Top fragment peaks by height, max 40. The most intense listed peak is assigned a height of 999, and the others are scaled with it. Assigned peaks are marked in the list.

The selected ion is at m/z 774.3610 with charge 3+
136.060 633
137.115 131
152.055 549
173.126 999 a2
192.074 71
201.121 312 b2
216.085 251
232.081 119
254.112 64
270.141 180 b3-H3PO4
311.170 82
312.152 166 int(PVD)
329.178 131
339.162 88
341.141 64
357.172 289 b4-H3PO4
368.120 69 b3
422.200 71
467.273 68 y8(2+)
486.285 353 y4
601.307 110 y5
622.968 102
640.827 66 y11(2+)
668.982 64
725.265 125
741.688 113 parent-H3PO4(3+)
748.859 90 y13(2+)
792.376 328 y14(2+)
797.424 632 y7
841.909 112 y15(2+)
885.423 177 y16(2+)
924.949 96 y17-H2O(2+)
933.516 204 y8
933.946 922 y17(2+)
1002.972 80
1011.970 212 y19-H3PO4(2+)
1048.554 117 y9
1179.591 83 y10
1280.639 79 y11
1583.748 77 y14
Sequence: SIS(+79.97)SPSVSSETMDK(+8.01)PVDLSTR(+10.01) (50%); SISS(+79.97)PSVSSETMDK(+8.01)PVDLSTR(+10.01) (45%)
Same sequence; the site is what is uncertain.
Source protein: E3 SUMO-protein ligase RanBP2 (RANBP2, P49792) | Protein's organism: Homo sapiens

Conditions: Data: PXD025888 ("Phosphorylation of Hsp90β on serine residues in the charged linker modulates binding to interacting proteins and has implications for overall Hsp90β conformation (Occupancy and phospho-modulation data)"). Sample from Homo sapiens. Instrument of acquisition: Orbitrap Fusion.